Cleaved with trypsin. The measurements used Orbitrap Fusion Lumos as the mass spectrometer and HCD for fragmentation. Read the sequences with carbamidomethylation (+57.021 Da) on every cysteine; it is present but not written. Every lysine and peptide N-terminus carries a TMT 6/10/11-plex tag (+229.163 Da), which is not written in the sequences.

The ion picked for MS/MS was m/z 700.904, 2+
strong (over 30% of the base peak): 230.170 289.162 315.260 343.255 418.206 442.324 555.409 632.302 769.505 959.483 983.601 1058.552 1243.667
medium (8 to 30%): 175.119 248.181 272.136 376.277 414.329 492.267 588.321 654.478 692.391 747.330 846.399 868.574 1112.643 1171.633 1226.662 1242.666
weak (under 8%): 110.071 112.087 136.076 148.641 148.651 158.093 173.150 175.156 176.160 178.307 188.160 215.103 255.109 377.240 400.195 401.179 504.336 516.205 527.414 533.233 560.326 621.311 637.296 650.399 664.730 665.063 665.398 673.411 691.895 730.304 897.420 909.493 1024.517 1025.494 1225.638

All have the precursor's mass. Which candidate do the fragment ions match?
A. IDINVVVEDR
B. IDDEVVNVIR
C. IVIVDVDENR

Candidate C, IVIVDVDENR. Matched b and y ions stand at 4 for A, 4 for B and 17 for C.

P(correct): 99%
Marked peaks: imm. R-NH3 = 112.087, y1-NH3 = 158.093, y1 = 175.119, internal-VD = 215.103, intact tag = 230.170, y2-NH3 = 272.136, y2 = 289.162, a1 = 315.260, b1 = 343.255, y3-H2O = 400.195, y3-NH3 = 401.179, a2 = 414.329, y3 = 418.206, b2 = 442.324, y4-NH3 = 516.205, a3 = 527.414, y4 = 533.233, b3 = 555.409, y5 = 632.302, b4 = 654.478, parent-H2O++ = 691.895, parent-NH3++ = 692.391, y6-NH3 = 730.304, y6 = 747.330, b5 = 769.505, y7 = 846.399, b6 = 868.574, y8 = 959.483, b7 = 983.601, y9 = 1058.552, b8 = 1112.643